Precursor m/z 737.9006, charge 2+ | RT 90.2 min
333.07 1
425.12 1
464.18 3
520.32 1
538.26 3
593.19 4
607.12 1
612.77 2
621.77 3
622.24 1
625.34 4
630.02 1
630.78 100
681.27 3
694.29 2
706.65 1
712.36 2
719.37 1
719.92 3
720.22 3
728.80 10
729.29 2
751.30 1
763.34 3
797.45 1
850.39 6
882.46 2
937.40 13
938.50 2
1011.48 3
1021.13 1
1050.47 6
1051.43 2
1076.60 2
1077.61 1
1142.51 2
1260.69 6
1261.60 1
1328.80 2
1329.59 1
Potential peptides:
* LTPLLSSGIEMWK, very strong
Share of listed intensity explained: 86% | Bonds covered: 10 of 12 | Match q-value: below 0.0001 | Precursor neutral mass: 1473.787 Da
Identified fragments: y3 = 464.18, b5-H2O = 520.32, b5 = 538.26, y4 = 593.19, y11-H2O++ = 621.77, b6 = 625.34, y11++ = 630.78, y12++ = 681.27, b7 = 712.36, precursor-H2O++ = 728.80, y6 = 763.34, y7 = 850.39, b9 = 882.46, y8 = 937.40, y8 13C = 938.50, b10 = 1011.48, y9 = 1050.47, y9 13C = 1051.43, b11 = 1142.51, y11 = 1260.69, y11 13C = 1261.60, b12 = 1328.80

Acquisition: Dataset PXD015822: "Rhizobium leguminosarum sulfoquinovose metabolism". The sample is from Rhizobium cf. leguminosarum. Conditions of this sample: material: whole cell lysate; treatment: sulfoquinovose. Protein digestion was performed with trypsin. MS instrument: LTQ Orbitrap Elite | fragmentation: CID. Fragment masses are of low resolution, good to about 0.5 m/z.